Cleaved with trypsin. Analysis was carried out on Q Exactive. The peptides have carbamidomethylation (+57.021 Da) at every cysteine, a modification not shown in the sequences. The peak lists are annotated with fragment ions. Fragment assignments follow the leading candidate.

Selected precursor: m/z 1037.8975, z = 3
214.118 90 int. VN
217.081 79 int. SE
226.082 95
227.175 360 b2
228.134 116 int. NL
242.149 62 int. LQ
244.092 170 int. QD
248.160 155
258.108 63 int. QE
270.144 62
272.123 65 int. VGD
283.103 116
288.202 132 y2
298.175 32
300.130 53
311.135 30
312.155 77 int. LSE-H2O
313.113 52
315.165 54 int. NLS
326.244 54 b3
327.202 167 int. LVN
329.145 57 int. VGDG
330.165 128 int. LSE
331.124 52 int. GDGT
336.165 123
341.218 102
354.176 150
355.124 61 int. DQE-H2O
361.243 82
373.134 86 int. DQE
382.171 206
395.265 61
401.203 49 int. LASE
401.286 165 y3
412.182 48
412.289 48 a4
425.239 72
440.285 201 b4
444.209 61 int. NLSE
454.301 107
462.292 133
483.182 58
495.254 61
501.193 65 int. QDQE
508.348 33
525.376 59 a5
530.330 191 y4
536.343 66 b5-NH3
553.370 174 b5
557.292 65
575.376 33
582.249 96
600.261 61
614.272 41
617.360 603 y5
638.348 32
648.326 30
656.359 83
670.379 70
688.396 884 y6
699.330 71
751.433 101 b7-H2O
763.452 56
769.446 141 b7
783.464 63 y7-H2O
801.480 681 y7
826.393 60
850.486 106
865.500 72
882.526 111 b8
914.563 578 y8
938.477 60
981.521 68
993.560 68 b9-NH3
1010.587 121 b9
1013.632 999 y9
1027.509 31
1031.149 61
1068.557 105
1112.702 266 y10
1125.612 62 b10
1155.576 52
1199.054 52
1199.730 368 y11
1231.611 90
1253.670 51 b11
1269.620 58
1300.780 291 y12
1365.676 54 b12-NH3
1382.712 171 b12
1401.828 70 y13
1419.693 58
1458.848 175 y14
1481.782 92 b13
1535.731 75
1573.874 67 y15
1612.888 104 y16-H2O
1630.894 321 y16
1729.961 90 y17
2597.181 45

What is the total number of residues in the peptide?
Number of residues: 29.

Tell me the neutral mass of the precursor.
Neutral mass = 3 × (m/z − 1.00728) = 3110.671 Da.

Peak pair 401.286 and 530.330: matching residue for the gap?
They sit 129.044 apart, and that matches glutamate (E) (residue mass 129.043).

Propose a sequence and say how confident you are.
ILVNLSELQDQEVGDGTTSVVLLASELLR
Posterior probability: 99%
Runners-up: none

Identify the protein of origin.
T-complex protein 1 subunit alpha (PF3D7_1132200, Q8II43), residues 72 to 100.

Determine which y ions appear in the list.
y2, y3, y4, y5, y6, y7, y8, y9, y10, y11, y12, y13, y14, y15, y16 and y17.

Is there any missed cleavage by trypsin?
There are none.

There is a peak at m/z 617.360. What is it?
At m/z 617.360: y5, corresponding to the last 5 residues (SELLR), charge 1+.